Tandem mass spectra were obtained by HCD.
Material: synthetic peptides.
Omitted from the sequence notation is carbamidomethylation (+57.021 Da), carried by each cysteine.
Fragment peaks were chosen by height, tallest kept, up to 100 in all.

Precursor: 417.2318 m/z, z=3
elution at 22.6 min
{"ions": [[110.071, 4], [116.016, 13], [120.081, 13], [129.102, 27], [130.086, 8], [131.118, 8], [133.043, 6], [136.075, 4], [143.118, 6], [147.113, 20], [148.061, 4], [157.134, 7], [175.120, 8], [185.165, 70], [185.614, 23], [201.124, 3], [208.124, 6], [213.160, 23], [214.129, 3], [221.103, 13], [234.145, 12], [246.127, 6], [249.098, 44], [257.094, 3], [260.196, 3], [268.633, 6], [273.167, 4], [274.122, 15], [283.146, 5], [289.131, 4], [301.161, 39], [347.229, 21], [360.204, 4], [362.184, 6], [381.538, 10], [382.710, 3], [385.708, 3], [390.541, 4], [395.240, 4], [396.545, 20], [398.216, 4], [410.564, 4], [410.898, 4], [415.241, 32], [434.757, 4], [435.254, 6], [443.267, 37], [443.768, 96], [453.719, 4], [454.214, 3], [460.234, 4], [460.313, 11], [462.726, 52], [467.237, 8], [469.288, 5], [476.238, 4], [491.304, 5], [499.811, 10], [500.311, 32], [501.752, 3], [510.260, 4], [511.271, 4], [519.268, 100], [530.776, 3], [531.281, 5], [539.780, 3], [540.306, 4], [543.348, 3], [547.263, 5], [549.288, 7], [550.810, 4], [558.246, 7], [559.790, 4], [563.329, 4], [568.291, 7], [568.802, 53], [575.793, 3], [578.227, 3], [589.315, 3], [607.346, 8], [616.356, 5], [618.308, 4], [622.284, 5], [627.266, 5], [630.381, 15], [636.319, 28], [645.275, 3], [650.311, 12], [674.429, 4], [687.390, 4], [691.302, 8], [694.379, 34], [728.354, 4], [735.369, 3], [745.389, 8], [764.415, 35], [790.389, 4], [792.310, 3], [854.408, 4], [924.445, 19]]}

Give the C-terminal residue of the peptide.
The residue is lysine (K).

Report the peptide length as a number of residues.
11 residues in total.

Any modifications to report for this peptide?
No, nothing to report.

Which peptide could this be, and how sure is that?
IVLCKSSDLSK [high]

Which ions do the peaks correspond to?
519.268: y9²⁺; 185.165: a2; 568.802: y10²⁺; 462.726: y8²⁺; 764.415: y7; 636.319: y6; 129.102: y1-H2O; 213.160: b2; 347.229: y3; 147.113: y1; 924.445: y8; 234.145: y2; 130.086: y1-NH3; 549.288: y5; 133.043: immonium C(cam); 531.281: y5-H2O; 510.260: y9-H2O²⁺; 453.719: y8-H2O²⁺; 618.308: y6-H2O; 454.214: y8-NH3²⁺; 382.710: y7²⁺